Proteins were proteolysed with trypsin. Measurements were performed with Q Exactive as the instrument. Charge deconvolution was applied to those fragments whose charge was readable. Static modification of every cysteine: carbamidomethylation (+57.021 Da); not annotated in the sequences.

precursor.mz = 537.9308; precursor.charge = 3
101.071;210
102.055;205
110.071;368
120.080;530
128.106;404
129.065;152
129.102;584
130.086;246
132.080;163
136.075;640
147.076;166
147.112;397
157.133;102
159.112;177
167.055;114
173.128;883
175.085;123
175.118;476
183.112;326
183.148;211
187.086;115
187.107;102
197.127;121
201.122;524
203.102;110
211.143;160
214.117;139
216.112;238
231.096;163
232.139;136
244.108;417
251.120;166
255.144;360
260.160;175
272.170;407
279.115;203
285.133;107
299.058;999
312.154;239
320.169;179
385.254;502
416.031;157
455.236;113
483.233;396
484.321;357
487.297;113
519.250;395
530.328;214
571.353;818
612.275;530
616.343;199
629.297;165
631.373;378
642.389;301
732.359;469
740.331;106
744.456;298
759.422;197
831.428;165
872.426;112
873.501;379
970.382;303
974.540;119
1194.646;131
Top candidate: RYYEQDDASVLPR - 99%
PTMs: none
Theoretical neutral mass: 1610.7689 Da
Share of listed intensity explained: 32%
Bond coverage: 10 of 12
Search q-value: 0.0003
Measured neutral mass: 1610.771 Da
Order taken from the database: R1-Y2
Assignments: y5+ at 571.353, imm(Y) at 136.075, b4+ at 612.275, y3+ at 385.254, y1+ at 175.118, y2+ at 272.170, b3+ at 483.233, y2-NH3+ at 255.144, y4+ at 484.321, b7+ at 970.382, y6+ at 642.389, imm(Q) at 101.071, imm(E) at 102.055, b2+ at 320.169, a3+ at 455.236, b5+ at 740.331